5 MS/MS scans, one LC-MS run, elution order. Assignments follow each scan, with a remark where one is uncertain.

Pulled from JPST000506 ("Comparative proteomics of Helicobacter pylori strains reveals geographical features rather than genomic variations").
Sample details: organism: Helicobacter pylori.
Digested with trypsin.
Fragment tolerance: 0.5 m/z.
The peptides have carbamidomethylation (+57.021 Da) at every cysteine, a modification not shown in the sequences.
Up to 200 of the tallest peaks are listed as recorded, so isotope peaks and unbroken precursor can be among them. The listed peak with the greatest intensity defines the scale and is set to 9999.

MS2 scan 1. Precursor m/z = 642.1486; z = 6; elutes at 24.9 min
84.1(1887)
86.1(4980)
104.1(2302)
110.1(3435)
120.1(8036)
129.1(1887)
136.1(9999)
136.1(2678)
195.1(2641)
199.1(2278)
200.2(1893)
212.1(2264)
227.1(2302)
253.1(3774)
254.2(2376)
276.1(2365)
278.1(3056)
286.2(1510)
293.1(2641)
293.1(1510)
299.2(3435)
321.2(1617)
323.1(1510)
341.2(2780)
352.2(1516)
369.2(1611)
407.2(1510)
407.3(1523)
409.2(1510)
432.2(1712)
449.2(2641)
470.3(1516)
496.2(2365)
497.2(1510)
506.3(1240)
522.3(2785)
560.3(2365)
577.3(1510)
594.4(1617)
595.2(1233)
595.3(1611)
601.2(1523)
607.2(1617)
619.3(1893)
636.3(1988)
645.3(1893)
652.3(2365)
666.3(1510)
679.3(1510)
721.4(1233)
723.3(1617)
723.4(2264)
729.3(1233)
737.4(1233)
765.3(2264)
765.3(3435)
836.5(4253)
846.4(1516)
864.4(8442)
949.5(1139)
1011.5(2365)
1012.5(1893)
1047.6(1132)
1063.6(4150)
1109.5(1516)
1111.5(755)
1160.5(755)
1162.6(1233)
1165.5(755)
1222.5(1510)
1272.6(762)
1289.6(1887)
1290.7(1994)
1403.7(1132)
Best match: IGVHDNEVFQTLYYEAMM[+15.9949]TGQNPENLIEQYRK selected as M+1 (confidence 0.45) or IGVHDNEVFQTLYYEAM[+15.9949]MTGQNPENLIEQYRK selected as M+1 (confidence 0.40)
The fragments leave the site open.
Peak identities for the first candidate: 86.1: imm. L/I, 104.1: imm. M, 110.1: imm. H, 120.1: imm. F, 129.1: y1-H2O, 136.1: imm. Y, 286.2: y2-NH3, 407.3: b4, 449.2: y3-NH3, 506.3: b9++, 522.3: b5, 577.3: y4-NH3, 594.4: y4, 619.3: b6-NH3, 636.3: b6, 645.3: y10++, 723.4: y5, 737.4: a7, 765.3: b7, 836.5: y6, 846.4: b8-H2O, 864.4: b8, 949.5: y7, 1011.5: b9, 1012.5: b9 M+1, 1063.6: y8, 1109.5: y27+++, 1111.5: a10, 1165.5: y19++, 1222.5: b21++ or b11-H2O, 1272.6: y10-NH3, 1289.6: y10, 1403.7: y11

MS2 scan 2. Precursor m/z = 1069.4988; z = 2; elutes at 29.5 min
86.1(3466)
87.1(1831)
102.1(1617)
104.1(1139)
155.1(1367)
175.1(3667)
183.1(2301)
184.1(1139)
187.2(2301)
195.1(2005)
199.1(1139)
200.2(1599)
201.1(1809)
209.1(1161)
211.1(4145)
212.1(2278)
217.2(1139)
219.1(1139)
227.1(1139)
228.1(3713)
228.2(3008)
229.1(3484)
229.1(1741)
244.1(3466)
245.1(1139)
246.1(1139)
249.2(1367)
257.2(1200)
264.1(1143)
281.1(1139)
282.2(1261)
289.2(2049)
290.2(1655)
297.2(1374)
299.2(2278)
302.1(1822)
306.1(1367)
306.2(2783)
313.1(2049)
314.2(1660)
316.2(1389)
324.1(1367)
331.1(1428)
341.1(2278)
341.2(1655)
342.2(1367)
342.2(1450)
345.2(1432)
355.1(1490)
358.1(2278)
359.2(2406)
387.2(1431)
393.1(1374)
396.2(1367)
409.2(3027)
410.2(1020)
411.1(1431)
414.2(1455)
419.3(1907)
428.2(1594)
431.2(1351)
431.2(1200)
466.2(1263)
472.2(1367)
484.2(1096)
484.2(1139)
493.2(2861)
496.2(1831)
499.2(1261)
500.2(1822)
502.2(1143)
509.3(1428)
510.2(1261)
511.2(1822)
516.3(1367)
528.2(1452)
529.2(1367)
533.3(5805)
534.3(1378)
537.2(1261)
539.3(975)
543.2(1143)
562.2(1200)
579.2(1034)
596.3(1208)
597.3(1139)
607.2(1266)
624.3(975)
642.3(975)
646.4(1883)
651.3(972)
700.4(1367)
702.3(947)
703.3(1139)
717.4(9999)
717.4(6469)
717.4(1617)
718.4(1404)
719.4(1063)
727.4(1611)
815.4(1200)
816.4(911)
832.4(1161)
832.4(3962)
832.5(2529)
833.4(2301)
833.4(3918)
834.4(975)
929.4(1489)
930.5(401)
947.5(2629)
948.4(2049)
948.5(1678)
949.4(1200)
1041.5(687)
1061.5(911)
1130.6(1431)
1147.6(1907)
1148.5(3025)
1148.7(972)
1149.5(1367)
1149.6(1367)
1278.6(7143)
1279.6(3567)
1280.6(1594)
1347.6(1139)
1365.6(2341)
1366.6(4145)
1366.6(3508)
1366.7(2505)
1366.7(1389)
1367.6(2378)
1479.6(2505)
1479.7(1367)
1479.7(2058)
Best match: INN[+0.9840]ESTLSMSIDDAINLMR (confidence 0.45) or INNESTLSMSIDDAINLMR selected as M+1 (confidence 0.05)
Peak identities for the first candidate: 104.1: imm. M, 175.1: y1, 200.2: a2, 211.1: b2-NH3, 228.1: b2, 289.2: y2-NH3, 306.2: y2, 419.3: y3, 472.2: b4, 516.3: y4-NH3, 533.3: y4, 534.3: y4 M+1, 642.3: b6-H2O, 646.4: y5, 700.4: y6-NH3, 717.4: y6, 815.4: y7-NH3, 832.4: y7, 929.4: y8-H2O, 947.5: y8, 1130.6: y10-NH3, 1147.6: y10, 1278.6: y11, 1279.6: y11 M+1, 1365.6: y12

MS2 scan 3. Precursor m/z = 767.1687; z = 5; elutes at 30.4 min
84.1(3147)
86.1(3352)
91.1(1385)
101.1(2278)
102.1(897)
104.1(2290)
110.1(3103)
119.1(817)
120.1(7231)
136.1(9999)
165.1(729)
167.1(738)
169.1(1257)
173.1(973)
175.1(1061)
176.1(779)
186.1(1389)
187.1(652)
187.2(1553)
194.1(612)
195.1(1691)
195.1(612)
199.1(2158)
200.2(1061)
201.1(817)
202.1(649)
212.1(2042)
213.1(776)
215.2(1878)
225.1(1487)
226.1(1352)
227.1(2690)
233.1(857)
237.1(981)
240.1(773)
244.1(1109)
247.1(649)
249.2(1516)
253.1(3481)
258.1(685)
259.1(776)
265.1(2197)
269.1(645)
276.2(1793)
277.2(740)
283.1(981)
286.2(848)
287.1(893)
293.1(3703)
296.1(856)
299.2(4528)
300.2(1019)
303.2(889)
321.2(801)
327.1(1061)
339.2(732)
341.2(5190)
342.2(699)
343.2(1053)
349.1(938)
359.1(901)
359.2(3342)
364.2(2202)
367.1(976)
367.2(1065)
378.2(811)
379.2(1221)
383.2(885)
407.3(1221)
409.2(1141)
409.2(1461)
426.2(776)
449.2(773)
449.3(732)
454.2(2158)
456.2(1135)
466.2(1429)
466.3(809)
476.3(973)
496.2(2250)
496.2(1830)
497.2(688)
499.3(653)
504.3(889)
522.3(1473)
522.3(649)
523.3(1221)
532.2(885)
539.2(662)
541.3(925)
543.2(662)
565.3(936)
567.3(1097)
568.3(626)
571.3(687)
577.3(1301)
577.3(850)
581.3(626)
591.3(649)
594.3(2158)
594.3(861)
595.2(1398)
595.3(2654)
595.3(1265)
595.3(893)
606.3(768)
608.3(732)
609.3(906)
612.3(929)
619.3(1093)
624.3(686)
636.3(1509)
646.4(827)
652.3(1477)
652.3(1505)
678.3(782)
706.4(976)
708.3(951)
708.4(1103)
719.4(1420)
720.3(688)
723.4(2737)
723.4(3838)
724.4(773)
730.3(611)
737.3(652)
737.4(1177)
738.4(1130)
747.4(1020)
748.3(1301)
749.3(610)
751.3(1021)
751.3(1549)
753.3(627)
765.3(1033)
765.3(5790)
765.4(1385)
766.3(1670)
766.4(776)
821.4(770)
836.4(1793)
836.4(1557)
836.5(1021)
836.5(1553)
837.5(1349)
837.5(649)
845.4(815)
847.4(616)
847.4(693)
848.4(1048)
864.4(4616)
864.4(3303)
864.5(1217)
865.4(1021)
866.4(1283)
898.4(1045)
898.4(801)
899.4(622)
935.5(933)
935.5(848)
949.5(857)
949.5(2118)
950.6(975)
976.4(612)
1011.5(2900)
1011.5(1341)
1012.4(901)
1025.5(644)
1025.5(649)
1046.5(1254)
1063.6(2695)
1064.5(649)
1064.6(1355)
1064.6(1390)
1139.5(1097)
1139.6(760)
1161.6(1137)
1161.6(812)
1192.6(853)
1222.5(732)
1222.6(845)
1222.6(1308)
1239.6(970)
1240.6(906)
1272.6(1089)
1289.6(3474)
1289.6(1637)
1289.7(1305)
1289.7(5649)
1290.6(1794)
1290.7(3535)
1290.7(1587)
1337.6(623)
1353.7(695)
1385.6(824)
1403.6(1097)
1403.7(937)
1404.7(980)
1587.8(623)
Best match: IGVHDNEVFQTLYYEAMMTGQNPENLIEQYRK selected as M+1 (confidence 0.55) or IGVHDNEVFQTLYYEAMMTGQN[+0.9840]PENLIEQYRK (confidence 0.15) or IGVHDNEVFQTLYYEAMMTGQNPEN[+0.9840]LIEQYRK (confidence 0.15)
Peak identities for the first candidate: 86.1: imm. L/I, 104.1: imm. M, 110.1: imm. H, 120.1: imm. F, 136.1: imm. Y, 286.2: y2-NH3, 303.2: y2, 379.2: a4, 383.2: b7++, 407.3: b4, 449.2: y3-NH3, 466.2: y3, 504.3: b5-H2O, 522.3: b5, 577.3: y4-NH3, 594.3: y4, 608.3: a6, 619.3: b6-NH3, 636.3: b6, 706.4: y5-NH3, 723.4: y5, 724.4: y5 M+1, 737.4: a7, 747.4: b7-H2O, 748.3: b7-NH3, 749.3: b7-NH3 M+1, 836.4: y6, 847.4: b8-NH3, 864.4: b8, 949.5: y7, 950.6: y7 M+1, 976.4: y16++, 1011.5: b9, 1046.5: y8-NH3, 1063.6: y8, 1064.5: y8 M+1, 1139.5: b10, 1192.6: y9, 1222.6: b11-H2O, 1239.6: y20++, 1272.6: y10-NH3, 1289.7: y10, 1290.6: y10 M+1, 1337.6: y22-H2O++, 1353.7: b12, 1403.6: y11

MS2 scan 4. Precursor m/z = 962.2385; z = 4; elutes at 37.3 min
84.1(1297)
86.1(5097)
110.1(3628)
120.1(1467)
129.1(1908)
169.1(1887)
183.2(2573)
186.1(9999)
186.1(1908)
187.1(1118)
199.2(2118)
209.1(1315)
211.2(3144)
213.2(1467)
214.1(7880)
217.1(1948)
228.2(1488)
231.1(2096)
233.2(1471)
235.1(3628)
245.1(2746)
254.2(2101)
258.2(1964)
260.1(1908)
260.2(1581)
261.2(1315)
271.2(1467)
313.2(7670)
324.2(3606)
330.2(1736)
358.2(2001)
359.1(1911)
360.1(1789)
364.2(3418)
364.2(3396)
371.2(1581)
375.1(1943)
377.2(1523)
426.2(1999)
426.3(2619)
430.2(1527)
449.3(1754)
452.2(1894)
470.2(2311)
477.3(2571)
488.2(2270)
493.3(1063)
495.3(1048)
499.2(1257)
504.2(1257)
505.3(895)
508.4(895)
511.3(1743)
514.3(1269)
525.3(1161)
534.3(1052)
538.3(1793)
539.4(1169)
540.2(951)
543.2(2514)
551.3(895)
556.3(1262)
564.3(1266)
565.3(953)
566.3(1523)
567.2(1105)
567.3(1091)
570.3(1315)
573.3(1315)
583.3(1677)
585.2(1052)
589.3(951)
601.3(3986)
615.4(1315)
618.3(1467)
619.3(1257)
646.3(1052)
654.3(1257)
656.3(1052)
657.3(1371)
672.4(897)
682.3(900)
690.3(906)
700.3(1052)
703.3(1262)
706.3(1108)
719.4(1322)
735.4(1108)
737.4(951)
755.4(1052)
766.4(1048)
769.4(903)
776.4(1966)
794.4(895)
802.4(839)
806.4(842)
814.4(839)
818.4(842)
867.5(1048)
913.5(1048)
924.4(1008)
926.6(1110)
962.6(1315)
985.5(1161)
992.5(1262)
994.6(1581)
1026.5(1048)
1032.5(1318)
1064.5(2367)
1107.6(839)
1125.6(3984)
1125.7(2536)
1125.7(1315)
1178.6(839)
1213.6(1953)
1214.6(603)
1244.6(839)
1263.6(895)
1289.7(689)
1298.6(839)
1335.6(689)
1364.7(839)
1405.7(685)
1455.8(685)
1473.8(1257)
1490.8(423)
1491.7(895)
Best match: NVVLIDSGDLLQGNSAELFN[+0.9840]DEPIHPLVRAENDLK (confidence 0.50) or NVVLIDSGDLLQGNSAELFNDEPIHPLVRAEN[+0.9840]DLK (confidence 0.10) or NVVLIDSGDLLQGNSAELFNDEPIHPLVRAENDLK selected as M+1 (confidence 0.05) or FESFLKNHHLHLESFHPYLEKAFFEMVLNGGK (confidence 0.05)
Peak identities for the first candidate: 86.1: imm. L/I, 110.1: imm. H, 120.1: imm. F, 129.1: y1-H2O, 186.1: a2, 214.1: b2, 260.1: y2, 313.2: b3, 358.2: y3-NH3, 375.1: y3, 426.3: b4, 601.3: y5-NH3, 618.3: y5, 654.3: b6, 913.5: b9, 1026.5: b10, 1125.6: y19++

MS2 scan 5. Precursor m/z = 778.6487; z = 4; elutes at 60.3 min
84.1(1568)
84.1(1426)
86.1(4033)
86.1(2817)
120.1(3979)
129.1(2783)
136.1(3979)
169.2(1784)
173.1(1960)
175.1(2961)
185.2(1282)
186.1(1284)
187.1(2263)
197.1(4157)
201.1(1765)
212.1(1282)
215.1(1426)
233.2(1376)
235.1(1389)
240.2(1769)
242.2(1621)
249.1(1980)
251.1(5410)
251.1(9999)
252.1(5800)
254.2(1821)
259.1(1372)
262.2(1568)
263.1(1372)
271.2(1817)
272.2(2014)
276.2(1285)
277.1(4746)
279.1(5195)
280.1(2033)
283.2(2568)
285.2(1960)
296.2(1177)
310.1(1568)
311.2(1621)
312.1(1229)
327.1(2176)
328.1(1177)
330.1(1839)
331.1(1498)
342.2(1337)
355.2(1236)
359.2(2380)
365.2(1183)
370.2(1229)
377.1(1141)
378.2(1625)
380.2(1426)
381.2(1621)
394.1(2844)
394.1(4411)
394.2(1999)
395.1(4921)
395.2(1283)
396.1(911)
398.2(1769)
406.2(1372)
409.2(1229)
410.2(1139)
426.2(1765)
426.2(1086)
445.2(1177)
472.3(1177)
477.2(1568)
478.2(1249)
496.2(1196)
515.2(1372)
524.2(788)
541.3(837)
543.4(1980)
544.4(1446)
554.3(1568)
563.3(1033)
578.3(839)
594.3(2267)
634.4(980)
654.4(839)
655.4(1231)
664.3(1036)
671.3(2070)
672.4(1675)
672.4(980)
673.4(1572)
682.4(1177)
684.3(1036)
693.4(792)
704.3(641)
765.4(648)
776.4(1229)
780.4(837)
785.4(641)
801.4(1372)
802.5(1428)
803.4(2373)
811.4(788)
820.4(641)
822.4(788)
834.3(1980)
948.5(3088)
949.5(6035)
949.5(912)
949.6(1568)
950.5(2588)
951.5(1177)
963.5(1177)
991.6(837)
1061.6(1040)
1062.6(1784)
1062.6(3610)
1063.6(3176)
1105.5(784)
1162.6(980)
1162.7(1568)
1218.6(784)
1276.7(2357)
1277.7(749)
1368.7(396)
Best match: none found